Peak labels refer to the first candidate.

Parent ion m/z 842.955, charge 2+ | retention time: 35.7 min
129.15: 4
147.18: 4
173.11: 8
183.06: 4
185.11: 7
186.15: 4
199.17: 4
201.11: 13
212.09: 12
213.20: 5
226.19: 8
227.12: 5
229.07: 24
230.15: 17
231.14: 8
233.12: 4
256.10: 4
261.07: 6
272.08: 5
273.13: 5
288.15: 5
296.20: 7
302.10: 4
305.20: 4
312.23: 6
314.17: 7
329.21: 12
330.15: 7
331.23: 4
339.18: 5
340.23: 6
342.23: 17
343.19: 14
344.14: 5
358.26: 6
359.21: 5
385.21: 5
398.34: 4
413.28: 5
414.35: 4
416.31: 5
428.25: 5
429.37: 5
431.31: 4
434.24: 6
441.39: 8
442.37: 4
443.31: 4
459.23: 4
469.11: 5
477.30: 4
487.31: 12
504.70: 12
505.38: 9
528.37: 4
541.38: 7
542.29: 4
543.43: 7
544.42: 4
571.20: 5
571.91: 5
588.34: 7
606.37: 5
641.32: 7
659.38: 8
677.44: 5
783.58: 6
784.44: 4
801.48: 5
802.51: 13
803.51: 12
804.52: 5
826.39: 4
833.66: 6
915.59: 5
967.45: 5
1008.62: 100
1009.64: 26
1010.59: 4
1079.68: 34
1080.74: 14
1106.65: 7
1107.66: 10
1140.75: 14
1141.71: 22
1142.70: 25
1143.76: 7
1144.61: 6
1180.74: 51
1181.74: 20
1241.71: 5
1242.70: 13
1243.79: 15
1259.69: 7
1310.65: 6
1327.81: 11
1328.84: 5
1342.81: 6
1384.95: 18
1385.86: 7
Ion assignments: 173.11 = b2, 212.09 = b3-H2O, 230.15 = b3, 273.13 = a4, 312.23 = y3-NH3, 329.21 = y3, 340.23 = b5-H2O, 358.26 = b5, 428.25 = y4, 477.30 = a6, 487.31 = b6-H2O, 504.70 = y9^2, 505.38 = b6, 541.38 = y5, 588.34 = b7-H2O, 606.37 = b7, 659.38 = b8-H2O, 677.44 = b8, 783.58 = y7, 784.44 = y7 iso1, 1008.62 = y9, 1009.64 = y9 iso1, 1079.68 = y10, 1080.74 = y10 iso1, 1180.74 = y11, 1181.74 = y11 iso1, 1327.81 = y12, 1384.95 = y13
Top candidate: ATGAGFTAPQIELVGPR (50%); else ATGAGFTAPQLELVGPR (50%)
The I/L forms fit the peaks equally well.
Neutral mass: 1683.895 Da

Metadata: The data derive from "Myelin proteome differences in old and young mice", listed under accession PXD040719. Sampled organism(s): Mus musculus. Recorded for this sample: strain: C57BL/6J; material: sciatic nerve myelin fraction (pooled nerves); extract: myelin isolated by sucrose gradient ultracentrifugation. Digestion was done with trypsin. Fragmentation was carried out by HCD, with Orbitrap Fusion Lumos as the instrument. Fragment masses are of low resolution, good to about 0.5 m/z.